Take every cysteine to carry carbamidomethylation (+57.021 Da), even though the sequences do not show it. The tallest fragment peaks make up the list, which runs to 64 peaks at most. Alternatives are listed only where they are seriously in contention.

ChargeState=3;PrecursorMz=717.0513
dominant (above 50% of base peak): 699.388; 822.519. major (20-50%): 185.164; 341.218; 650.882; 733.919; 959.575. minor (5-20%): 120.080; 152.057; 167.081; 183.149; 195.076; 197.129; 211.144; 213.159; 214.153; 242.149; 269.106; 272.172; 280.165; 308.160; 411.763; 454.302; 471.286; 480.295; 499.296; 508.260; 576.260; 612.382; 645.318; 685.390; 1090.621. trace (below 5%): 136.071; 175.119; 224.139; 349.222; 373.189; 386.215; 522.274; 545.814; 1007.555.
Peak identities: 175.119 -> y1 +R, 272.172 -> y2 +P, 386.215 -> y3 +N, 499.296 -> y4 +L, 612.382 -> y5 +I, 822.519 -> y7 +PL, 411.763 -> y7²⁺, 959.575 -> y8 +H, 480.295 -> y8²⁺, 1090.621 -> y9 +M, 545.814 -> y9²⁺, 650.882 -> y11²⁺ +PI, 213.159 -> b2 +VI, 341.218 -> b3 +Q, 454.302 -> b4 +L, 685.390 -> y12-H3PO4²⁺, 733.919 -> y13-H3PO4²⁺, 185.164 -> a2, 183.149 -> int(PI-CO), 211.144 -> int(PI), 214.153 -> int(IQ-CO), 242.149 -> int(IQ), 269.106 -> int(MH), 373.189 -> int(QLM)
Rank 1: VIQLMPS(+79.97)PIMHPLILNPR, probability 0.99
PTMs: phosphorylation on S7
Monoisotopic mass: 2148.1353 Da
Error: -1.5 ppm
Backbone bonds with an ion: 12 of 17
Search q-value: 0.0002
From protein: Transcription factor ETV6 (ETV6, P41212)
Residues: 265-282
Neutral mass: 2148.132 Da
Stretches of unproven order: V1-I2, M5-S7, P8-I9, P12-L13

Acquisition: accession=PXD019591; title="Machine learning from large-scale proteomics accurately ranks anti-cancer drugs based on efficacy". In terms of species, the sample is from Homo sapiens. Proteins were subjected to digestion with trypsin. Measured on Q Exactive Plus.